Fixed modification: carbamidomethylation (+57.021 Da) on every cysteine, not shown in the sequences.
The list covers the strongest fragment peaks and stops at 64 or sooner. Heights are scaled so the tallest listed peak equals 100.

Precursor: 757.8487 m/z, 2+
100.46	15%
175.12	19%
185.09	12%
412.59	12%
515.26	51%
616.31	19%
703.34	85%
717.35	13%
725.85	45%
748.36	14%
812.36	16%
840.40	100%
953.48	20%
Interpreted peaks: 175.12 -> y1 | 185.09 -> b2 | 515.26 -> y5 | 616.31 -> y6 | 703.34 -> y7 | 725.85 -> precursor-CH4SO++ | 748.36 -> b7-CH4SO | 812.36 -> b7 | 840.40 -> y8 | 953.48 -> y9
Proposed sequence: SPTEM(ox)LHSTPAGDR
Estimated confidence: near certain
Other possibilities: none close
Molecular formula: C61H99N19O24S
Calculated mass: 1513.6831 Da
Error: -0.2 ppm
Backbone bonds with an ion: 7 of 13
From protein: Transmembrane protein 41B (Tmem41b, Q8K1A5)
Position in protein: 10-23

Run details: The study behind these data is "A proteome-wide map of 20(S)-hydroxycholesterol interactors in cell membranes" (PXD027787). The sample was obtained from Mus musculus. A biotinylated, photoreactive chemoproteomics probe mimicking the osteogenic oxysterol 20(S)-hydroxycholesterol was used to map its protein interactors in membranes of living mouse fibroblasts. Probe pulldowns with competition by 20(S)-hydroxycholesterol and related sterols were quantified by TMT multiplexing or label-free analysis. Biotinylated probe pulldowns from NIH3T3 cell lysates; on-bead reduction, alkylation and trypsin digestion; C18 stage-tip desalting; TMT6/TMT10 labelling or label-free; Orbitrap Eclipse with real-time search and Q Exactive HF. Sample conditions: strain: NIH3T3; material: cell lysate; extract: biotinylated 20(S)-hydroxycholesterol probe pulldown. Proteins were subjected to digestion with trypsin. Ions fragmented via HCD.